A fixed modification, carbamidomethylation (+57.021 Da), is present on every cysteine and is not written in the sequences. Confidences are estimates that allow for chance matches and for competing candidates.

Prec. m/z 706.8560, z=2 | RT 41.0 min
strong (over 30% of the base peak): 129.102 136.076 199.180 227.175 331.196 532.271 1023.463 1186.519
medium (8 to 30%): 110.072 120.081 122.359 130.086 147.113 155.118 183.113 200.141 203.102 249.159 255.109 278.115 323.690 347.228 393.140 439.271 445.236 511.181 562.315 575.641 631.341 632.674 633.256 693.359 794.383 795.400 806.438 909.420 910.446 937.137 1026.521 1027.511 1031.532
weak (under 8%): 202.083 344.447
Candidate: LLYNDYVSNPSK - 99%
Mods: none | Formula: C64H97N15O21 | Precursor mass error: -0.6 ppm | Intensity explained: 64% | Bonds covered: 8 of 11 | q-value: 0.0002 | Neutral mass: 1411.697 Da
Fragment ions: y1-H2O = 129.10 | y1-NH3 = 130.09 | imm(Y) = 136.08 | y1 = 147.11 | a2 = 199.18 | internal SN = 202.08 | b2 = 227.18 | internal YN = 278.12 | y3 = 331.20 | internal YND = 393.14 | y4 = 445.24 | y5 = 532.27 | y6 = 631.34 | y8 = 909.42 | y9 = 1023.46 | y10 = 1186.52

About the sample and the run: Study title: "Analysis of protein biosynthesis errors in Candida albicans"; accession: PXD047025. The biological material was derived from Candida albicans. Proteolysis: trypsin. The instrument in this experiment was Q Exactive.